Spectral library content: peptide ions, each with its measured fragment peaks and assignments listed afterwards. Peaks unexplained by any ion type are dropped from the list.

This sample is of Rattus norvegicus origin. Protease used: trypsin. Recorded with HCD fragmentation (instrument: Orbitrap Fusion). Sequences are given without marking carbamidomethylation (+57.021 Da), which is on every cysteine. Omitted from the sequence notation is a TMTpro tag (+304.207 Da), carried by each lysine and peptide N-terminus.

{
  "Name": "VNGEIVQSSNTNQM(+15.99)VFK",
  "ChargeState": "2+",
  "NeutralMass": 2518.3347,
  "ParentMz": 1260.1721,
  "x": [305.214, 330.140, 376.288, 404.283, 451.320, 518.326, 575.346, 598.388, 676.394, 697.456, 704.389, 780.494, 789.478, 817.474, 844.492, 908.551, 916.542, 1044.601, 1433.747, 1475.748],
  "I": [39, 7, 44, 70, 81, 36, 15, 72, 15, 29, 100, 14, 14, 44, 9, 13, 57, 25, 8, 8],
  "assignment": ["intact tag", "int(NTN)", "a1", "b1", "y1", "b2", "b3", "y2", "a4", "y3", "b4", "y4-CH4SO", "a5", "b5", "y4", "y5-CH4SO", "b6", "b7", "b11", "y10"]
}
Chance of being right: 0.99

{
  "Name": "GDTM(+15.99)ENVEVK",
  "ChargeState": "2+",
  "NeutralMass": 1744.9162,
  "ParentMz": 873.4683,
  "x": [305.214, 362.235, 451.320, 477.262, 550.315, 550.388, 578.310, 661.347, 661.420, 679.430, 725.346, 778.499, 790.389, 841.466, 854.389, 864.460, 892.541, 904.432, 968.430, 1003.501, 1021.583, 1067.500, 1104.621, 1132.543, 1196.541, 1205.667, 1231.612, 1295.612],
  "I": [18, 9, 67, 36, 10, 38, 14, 8, 5, 31, 5, 10, 12, 100, 4, 3, 8, 24, 9, 17, 8, 7, 4, 31, 11, 9, 16, 3],
  "assignment": ["intact tag", "b1", "y1", "b2", "a3", "y2", "b3", "b4-CH4SO", "y3-H2O", "y3", "b4", "y4", "b5-CH4SO", "p-CH4SO^2", "b5", "p-H2O^2", "y5", "b6-CH4SO", "b6", "b7-CH4SO", "y6", "b7", "y7-CH4SO", "b8-CH4SO", "b8", "y8-CH4SO", "b9-CH4SO", "b9"]
}
Chance of being right: 0.99

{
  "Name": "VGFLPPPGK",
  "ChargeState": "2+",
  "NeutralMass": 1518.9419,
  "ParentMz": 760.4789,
  "x": [120.081, 195.113, 305.214, 351.727, 376.288, 400.253, 404.283, 451.320, 461.304, 508.341, 580.378, 605.394, 608.372, 693.462, 702.447, 721.456, 799.500, 818.510, 912.584],
  "I": [7, 4, 32, 13, 19, 5, 32, 25, 29, 15, 32, 48, 88, 17, 78, 60, 100, 4, 5],
  "assignment": ["Imm-F", "int(PP)", "intact tag", "y4^2", "a1", "y5^2", "b1", "y1", "b2", "y2", "a3", "y3", "b3", "a4", "y4", "b4", "y5", "b5", "y6"]
}
Chance of being right: 0.99

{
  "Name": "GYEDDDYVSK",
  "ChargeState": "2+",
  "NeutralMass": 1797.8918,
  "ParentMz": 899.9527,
  "x": [305.215, 362.236, 451.320, 525.300, 538.352, 626.344, 637.420, 654.341, 769.370, 800.483, 884.397, 891.439, 999.421, 1030.540, 1031.536, 1162.484],
  "I": [69, 40, 100, 12, 75, 12, 11, 12, 25, 27, 20, 15, 35, 11, 12, 20],
  "assignment": ["intact tag", "b1", "y1", "b2", "y2", "a3", "y3", "b3", "b4", "y4", "b5", "p-NH3^2", "b6", "y6", "y6 isotope", "b7"]
}
Chance of being right: 0.99

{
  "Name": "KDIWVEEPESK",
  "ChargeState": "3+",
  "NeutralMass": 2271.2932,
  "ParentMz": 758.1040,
  "x": [199.108, 227.103, 305.214, 369.262, 382.727, 426.775, 451.320, 483.317, 538.352, 576.357, 625.891, 649.385, 667.395, 690.413, 754.934, 764.448, 852.543, 875.478, 893.490, 965.628, 1022.532, 1121.601, 1379.820],
  "I": [7, 8, 40, 6, 12, 100, 77, 42, 47, 60, 32, 6, 14, 41, 26, 98, 19, 10, 14, 8, 15, 10, 6],
  "assignment": ["int(EP-CO)", "int(EP)", "intact tag", "b1^2", "y4^2", "b2^2", "y1", "b3^2", "y2", "b4^2", "b5^2", "y3-H2O", "y3", "b6^2", "b7^2", "y4", "b2", "y5-H2O", "y5", "b3", "y6", "y7", "b6"]
}
Chance of being right: 0.99

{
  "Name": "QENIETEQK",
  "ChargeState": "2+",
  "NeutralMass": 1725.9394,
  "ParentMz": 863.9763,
  "x": [305.214, 405.278, 433.273, 451.320, 534.320, 561.367, 562.315, 562.352, 579.378, 648.363, 676.358, 690.409, 708.420, 761.448, 789.442, 809.468, 854.971, 855.466, 890.492, 918.485, 920.500, 938.511, 1001.521, 1002.510, 1019.532, 1051.596, 1120.581, 1130.565, 1148.574, 1165.639, 1276.636, 1294.677],
  "I": [82, 32, 85, 86, 8, 12, 60, 18, 59, 15, 100, 10, 37, 32, 58, 60, 14, 30, 6, 80, 16, 52, 6, 5, 27, 17, 6, 9, 26, 14, 22, 20],
  "assignment": ["intact tag", "a1", "b1", "y1", "a2", "y2-H2O", "b2", "y2-NH3", "y2", "a3", "b3", "y3-H2O", "y3", "a4", "b4", "y4", "p-H2O^2", "p-NH3^2", "a5", "b5", "y5-H2O", "y5", "b6-H2O", "b6-NH3", "b6", "y6", "a7", "b7-H2O", "b7", "y7", "b8", "y8"]
}
Chance of being right: 0.99